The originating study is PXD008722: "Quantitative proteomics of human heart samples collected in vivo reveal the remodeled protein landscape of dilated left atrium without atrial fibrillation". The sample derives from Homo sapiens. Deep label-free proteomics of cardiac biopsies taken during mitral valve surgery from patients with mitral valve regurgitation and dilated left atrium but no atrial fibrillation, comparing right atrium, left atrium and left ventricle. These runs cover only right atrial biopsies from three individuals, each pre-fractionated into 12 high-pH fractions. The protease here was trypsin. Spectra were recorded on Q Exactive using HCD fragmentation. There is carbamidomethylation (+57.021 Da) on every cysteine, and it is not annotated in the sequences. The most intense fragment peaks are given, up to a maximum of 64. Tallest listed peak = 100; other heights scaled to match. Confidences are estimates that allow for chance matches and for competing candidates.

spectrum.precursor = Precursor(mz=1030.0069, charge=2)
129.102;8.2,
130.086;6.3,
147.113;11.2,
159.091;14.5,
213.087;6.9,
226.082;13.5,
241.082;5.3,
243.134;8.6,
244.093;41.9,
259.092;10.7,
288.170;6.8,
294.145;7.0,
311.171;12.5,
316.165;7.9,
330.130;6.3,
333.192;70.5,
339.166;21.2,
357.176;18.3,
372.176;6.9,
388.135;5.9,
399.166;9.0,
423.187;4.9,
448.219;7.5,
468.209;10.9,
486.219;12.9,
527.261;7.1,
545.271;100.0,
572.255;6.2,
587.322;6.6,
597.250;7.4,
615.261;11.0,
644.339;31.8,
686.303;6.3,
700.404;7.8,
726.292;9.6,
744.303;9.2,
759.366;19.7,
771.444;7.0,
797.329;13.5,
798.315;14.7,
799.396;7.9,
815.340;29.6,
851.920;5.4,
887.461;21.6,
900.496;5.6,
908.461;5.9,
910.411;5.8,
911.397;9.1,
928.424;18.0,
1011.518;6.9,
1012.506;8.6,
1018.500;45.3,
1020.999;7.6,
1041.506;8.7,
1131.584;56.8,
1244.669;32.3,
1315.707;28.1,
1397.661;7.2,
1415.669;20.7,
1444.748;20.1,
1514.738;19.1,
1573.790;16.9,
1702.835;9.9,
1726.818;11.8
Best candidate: ENLEEEAIIMKDVPDWK - 99%
Mods: none; Chemical formula: C91H143N21O31S; Theoretical neutral mass: 2057.9980 Da; Matched intensity: 91%; Bond coverage: 15 of 16; From protein: NADH dehydrogenase [ubiquinone] 1 alpha subcomplex subunit 13 (NDUFA13, Q9P0J0); Position in protein: 89-105; Taxon: Homo sapiens; Precursor neutral mass: 2057.999 Da; Residues whose order the peaks leave open: E1-N2
Interpreted peaks:
129.102;8.2 <y_1-H2O>,
130.086;6.3 <y_1-NH3>,
147.113;11.2 <y_1>,
159.091;14.5 <W immonium>,
213.087;6.9 <int(PD)>,
226.082;13.5 <b_2-H2O>,
241.082;5.3 <int(EE-H2O)>,
243.134;8.6 <int(LE)>,
244.093;41.9 <b_2>,
259.092;10.7 <int(EE)>,
288.170;6.8 <unknown>,
294.145;7.0 <unknown>,
311.171;12.5 <unknown>,
316.165;7.9 <y_2-NH3>,
330.130;6.3 <int(EEA)>,
333.192;70.5 <y_2>,
339.166;21.2 <b_3-H2O>,
357.176;18.3 <b_3>,
372.176;6.9 <int(LEE)>,
388.135;5.9 <int(EEE)>,
399.166;9.0 <int(PDW)>,
423.187;4.9 <unknown>,
448.219;7.5 <y_3>,
468.209;10.9 <b_4-H2O>,
486.219;12.9 <b_4>,
527.261;7.1 <y_4-H2O>,
545.271;100.0 <y_4>,
572.255;6.2 <unknown>,
587.322;6.6 <unknown>,
597.250;7.4 <b_5-H2O>,
615.261;11.0 <b_5>,
644.339;31.8 <y_5>,
686.303;6.3 <unknown>,
700.404;7.8 <unknown>,
726.292;9.6 <b_6-H2O>,
744.303;9.2 <b_6>,
759.366;19.7 <y_6>,
771.444;7.0 <unknown>,
797.329;13.5 <b_7-H2O>,
798.315;14.7 <b_7-NH3>,
799.396;7.9 <unknown>,
815.340;29.6 <b_7>,
851.920;5.4 <y_14^2+>,
887.461;21.6 <y_7>,
900.496;5.6 <unknown>,
908.461;5.9 <y_15^2+>,
910.411;5.8 <b_8-H2O>,
911.397;9.1 <b_8-NH3>,
928.424;18.0 <b_8>,
1011.518;6.9 <unknown>,
1012.506;8.6 <unknown>,
1018.500;45.3 <y_8>,
1020.999;7.6 <parent-H2O^2+>,
1041.506;8.7 <b_9>,
1131.584;56.8 <y_9>,
1244.669;32.3 <y_10>,
1315.707;28.1 <y_11>,
1397.661;7.2 <b_12-H2O>,
1415.669;20.7 <b_12>,
1444.748;20.1 <y_12>,
1514.738;19.1 <b_13>,
1573.790;16.9 <y_13>,
1702.835;9.9 <y_14>,
1726.818;11.8 <b_15>